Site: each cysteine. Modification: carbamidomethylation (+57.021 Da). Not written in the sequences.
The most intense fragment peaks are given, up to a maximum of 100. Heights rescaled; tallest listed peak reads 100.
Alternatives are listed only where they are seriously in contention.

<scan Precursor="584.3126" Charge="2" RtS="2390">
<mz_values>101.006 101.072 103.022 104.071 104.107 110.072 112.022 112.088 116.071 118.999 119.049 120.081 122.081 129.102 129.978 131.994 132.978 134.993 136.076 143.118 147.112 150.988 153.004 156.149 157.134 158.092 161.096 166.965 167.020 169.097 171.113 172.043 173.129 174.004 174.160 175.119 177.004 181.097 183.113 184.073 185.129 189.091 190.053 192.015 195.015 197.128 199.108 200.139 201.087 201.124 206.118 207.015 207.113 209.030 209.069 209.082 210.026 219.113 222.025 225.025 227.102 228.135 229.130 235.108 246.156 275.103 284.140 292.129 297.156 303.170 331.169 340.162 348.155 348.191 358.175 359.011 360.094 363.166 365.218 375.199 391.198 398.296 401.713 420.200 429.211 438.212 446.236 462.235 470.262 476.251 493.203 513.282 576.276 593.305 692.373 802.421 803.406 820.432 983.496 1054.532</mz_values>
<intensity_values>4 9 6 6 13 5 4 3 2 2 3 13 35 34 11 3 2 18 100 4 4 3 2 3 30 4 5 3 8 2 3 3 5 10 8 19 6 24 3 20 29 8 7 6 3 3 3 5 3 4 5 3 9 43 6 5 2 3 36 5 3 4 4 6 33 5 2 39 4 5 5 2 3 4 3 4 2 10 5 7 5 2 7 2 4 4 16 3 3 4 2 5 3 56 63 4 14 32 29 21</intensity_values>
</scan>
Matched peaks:
imm. Y 136.076
y6 692.373
y5 593.305
int(YQ) 292.129
y2 246.156
y7 820.432
a2 157.134
b2 185.129
y8 983.496
y9 1054.532
y1 175.119
y4 446.236
y7-NH3 803.406
imm. F 120.081
int(AYQ) 363.166
int(AY-CO) 207.113
imm. Q 101.072
y3 375.199
y7-H2O^2 401.713
int(AY) 235.108
int(YQV) 391.198
int(QV-CO) 200.139
y7-H2O 802.421
b3 348.191
y5^2 297.156
int(QV) 228.135
y2-NH3 229.130
y1-NH3 158.092
y4-NH3 429.211
b4 476.251
y5-NH3 576.276
int(AYQV) 462.235
y3-NH3 358.175
imm. R-NH3 112.088
int(AE) 201.087
int(FAE) 348.155
int(FA) 219.113
Interpretation: IAYQVFAEAR (near certain)
Formula: C54H82N14O15; Calculated monoisotopic mass: 1166.6084 Da; Matched intensity: 57%; Cleavages seen: 9 of 9; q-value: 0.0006; Order not fixed by the main ion series: none

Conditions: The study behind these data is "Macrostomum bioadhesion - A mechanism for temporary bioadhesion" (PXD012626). Species: Macrostomum lignano. The digestion used trypsin. Measured on Q Exactive (HCD).